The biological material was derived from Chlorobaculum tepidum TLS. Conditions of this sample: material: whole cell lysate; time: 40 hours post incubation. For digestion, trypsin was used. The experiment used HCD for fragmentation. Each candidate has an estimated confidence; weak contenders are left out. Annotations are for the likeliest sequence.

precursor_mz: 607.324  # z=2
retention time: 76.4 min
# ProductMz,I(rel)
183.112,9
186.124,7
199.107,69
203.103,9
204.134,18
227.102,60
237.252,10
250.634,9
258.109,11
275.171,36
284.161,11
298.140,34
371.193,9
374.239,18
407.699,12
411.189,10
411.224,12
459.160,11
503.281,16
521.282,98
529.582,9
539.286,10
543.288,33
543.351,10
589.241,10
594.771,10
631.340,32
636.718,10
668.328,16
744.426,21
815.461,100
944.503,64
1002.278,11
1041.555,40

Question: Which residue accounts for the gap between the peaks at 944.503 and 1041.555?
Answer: The two peaks differ by 97.052; this matches proline (P), residue mass 97.053.

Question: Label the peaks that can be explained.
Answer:
186.124: y2-18
199.107: int(PE-28)
204.134: y2
227.102: int(PE)
258.109: int(QE)
275.171: y3
298.140: int(APE)
371.193: int(LQE)
374.239: y4
411.224: int(PEAL)
503.281: y5
521.282: y10^2
631.340: y6
668.328: int(PEALQE)
744.426: y7
815.461: y8
944.503: y9
1041.555: y10

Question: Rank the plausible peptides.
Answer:
1. TAPEALQEVAGK 99%

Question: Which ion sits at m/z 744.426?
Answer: The annotation at m/z 744.426 is y7, which stands for the last 7 residues (LQEVAGK), charge 1+.

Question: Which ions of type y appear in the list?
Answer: y2, y3, y4, y5, y6, y7, y8, y9 and y10.